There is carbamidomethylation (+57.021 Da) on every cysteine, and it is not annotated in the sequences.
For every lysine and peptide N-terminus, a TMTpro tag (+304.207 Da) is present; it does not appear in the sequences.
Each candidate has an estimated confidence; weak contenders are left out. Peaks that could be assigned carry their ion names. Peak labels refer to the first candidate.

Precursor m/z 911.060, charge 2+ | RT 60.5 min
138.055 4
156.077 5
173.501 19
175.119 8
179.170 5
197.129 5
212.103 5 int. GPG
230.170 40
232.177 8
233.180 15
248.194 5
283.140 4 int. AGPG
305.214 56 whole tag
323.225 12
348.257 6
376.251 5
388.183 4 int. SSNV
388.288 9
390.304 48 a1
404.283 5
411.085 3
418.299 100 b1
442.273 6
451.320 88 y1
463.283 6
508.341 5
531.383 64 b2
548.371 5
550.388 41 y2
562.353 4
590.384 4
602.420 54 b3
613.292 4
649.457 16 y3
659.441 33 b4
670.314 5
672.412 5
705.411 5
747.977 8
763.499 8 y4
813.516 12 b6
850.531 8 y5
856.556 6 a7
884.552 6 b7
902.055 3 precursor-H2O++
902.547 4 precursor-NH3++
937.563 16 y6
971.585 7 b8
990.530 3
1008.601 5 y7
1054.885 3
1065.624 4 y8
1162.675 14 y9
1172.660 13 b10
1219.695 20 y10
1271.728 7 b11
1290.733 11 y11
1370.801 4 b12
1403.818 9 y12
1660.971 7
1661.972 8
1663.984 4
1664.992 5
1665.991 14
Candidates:
1. ILAGPGASSNVVK	99%
PTMs: only the fixed ones | Formula: C69[13C]14H143N17[15N]4O23 | Theoretical neutral mass: 1820.1017 Da | Intensity explained: 72% | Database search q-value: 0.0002 | Species: Rattus norvegicus | Residues the ladder does not order: none

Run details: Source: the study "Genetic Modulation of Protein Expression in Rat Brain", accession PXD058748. The sample derives from Rattus norvegicus. enzyme=trypsin. Tandem mass spectra were obtained on Orbitrap Fusion by means of HCD fragmentation.